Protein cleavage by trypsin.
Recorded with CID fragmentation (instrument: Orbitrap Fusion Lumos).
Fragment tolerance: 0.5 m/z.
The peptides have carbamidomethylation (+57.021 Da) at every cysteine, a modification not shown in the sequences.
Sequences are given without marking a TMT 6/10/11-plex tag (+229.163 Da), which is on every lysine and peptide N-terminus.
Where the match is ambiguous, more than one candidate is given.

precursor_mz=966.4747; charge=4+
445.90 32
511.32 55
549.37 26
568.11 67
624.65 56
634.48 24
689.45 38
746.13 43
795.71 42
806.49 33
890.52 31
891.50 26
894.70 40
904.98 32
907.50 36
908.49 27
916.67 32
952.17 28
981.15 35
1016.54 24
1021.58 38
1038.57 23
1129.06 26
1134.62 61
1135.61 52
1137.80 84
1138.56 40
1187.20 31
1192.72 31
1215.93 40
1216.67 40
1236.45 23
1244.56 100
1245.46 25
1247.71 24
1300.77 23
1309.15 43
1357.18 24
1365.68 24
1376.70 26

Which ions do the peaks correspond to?
549.37 is y4; 806.49 is y6; 907.50 is y7; 894.70 is y15^2; 952.17 is y16^2; 1016.54 is y17^2; 1137.80 is y19^2; 1187.20 is y20^2; 1215.93 is y21^2; 1244.56 is y22^2; 634.48 is b3; 890.52 is b5; 1021.58 is b6; 1247.71 is b8; 1376.70 is b9; 981.15 is b15^2; 1038.57 is b16^2; 1134.62 is y9 or b7

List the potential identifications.
QIYQQMLLEGGVNQEDGPDQQQNLTEQFLNR, near certain

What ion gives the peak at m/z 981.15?
The ion observed at m/z 981.15 is b15^2. It represents the first 15 residues (QIYQQMLLEGGVNQE), charge 2+.